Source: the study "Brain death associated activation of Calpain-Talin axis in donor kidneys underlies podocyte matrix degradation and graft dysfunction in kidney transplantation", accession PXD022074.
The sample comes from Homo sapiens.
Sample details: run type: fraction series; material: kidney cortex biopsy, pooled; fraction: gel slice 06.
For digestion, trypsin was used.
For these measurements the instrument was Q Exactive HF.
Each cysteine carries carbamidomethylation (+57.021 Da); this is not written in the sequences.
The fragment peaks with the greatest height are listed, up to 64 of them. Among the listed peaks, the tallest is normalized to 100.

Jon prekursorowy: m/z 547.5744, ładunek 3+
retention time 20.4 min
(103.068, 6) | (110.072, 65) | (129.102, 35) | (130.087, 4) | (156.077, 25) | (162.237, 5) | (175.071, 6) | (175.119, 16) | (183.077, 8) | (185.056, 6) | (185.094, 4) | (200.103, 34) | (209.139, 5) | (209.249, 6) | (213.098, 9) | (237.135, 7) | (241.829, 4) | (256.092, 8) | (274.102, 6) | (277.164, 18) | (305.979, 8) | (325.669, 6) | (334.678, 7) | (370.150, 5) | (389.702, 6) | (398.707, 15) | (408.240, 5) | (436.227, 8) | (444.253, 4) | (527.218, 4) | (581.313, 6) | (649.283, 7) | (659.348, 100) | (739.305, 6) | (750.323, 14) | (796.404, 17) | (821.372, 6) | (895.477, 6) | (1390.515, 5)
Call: SRLSHSM(ox)SPDAQDGH (0.99)
Modifications: oxidation on M7; Elemental formula: C64H101N23O26S; Calculated mass: 1639.7009 Da; Precursor mass error: +0.3 ppm; Backbone bonds with an ion: 7 of 14; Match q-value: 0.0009; From protein: Cordon-bleu protein-like 1 (COBLL1, Q53SF7); Protein positions: 1114-1128; Organism: Homo sapiens; Precursor neutral mass: 1639.701 Da; Order taken from the database: S1-S4, M7-S8, P9-D10, A11-D13
Peaks accounted for: 110.072 imm(H), 156.077 y1, 213.098 y2, 325.669 b6-H2O++, 334.678 b6++, 370.150 y7++, 444.253 b4, 527.218 y5, 581.313 b5, 739.305 y7
Probably co-isolated: AQVHPSSVNR (2+), giving 175.119 y1, 200.103 b2, 436.227 b4, 659.348 y6, 796.404 y7, 895.477 y8